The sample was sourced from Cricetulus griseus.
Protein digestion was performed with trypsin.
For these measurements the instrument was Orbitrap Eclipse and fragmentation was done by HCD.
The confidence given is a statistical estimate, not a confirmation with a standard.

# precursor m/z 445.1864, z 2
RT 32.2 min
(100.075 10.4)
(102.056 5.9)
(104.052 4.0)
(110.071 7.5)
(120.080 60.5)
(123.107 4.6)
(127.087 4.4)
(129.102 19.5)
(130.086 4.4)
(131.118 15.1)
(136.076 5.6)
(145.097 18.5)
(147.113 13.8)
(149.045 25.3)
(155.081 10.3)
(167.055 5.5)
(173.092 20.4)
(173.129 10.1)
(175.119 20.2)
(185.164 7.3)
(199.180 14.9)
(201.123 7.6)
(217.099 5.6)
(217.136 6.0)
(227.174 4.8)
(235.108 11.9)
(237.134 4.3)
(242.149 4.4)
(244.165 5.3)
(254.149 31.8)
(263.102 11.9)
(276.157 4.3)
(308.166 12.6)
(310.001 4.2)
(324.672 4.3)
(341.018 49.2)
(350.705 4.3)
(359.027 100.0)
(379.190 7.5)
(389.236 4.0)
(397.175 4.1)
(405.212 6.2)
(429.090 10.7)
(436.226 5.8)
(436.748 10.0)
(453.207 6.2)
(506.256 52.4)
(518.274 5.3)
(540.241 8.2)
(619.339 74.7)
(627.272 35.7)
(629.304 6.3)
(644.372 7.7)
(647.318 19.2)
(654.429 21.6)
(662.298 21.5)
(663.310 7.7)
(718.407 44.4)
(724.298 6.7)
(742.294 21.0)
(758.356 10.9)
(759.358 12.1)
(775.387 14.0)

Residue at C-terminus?
Arginine, i.e. R.

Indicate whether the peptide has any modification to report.
No modifications to list.

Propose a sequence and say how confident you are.
1) FDSSYDR (confidence 0.99)

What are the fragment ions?
175.119 y1
453.207 y3
540.241 y4
627.272 y5
742.294 y6
263.102 b2
235.108 a2
120.080 imm(F)
136.076 imm(Y)

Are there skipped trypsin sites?
No.

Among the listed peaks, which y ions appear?
y1, y3, y4, y5 and y6.

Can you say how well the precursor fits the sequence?
Calc. m/z 445.1880, error -3.5 ppm.